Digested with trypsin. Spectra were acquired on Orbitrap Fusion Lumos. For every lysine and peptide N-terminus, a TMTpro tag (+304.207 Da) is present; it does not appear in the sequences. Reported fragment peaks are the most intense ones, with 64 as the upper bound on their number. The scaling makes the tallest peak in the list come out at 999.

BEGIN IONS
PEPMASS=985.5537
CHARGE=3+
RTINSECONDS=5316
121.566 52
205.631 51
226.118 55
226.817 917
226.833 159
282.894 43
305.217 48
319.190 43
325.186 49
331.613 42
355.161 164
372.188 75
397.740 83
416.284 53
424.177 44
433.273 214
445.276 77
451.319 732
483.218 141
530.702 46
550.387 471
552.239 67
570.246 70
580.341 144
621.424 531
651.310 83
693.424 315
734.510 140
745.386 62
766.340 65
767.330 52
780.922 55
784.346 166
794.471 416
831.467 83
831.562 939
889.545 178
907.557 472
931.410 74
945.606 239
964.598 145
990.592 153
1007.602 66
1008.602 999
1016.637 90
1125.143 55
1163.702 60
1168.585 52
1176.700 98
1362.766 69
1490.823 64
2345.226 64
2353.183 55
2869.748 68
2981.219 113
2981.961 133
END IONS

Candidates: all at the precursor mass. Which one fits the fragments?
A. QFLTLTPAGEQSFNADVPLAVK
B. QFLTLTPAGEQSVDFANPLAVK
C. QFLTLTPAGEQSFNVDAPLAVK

B

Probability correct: 99%
Ions assigned: {"y1": 451.32, "y2": 550.39, "y3": 621.42, "y4": 734.51, "y5": 831.56, "y5 2+": 416.28, "y6": 945.61, "y7": 1016.64, "y8": 1163.70, "b1": 433.27, "b2": 580.34, "b3": 693.42, "b4": 794.47, "b5": 907.56, "b6": 1008.60, "b8": 1176.70, "b10": 1362.77, "b11": 1490.82, "b5-H2O": 889.55, "b6-H2O": 990.59, "int PAG": 226.12, "int NPL": 325.19, "int PAGE": 355.16, "int PAGEQ": 483.22, "cleaved tag": 305.22}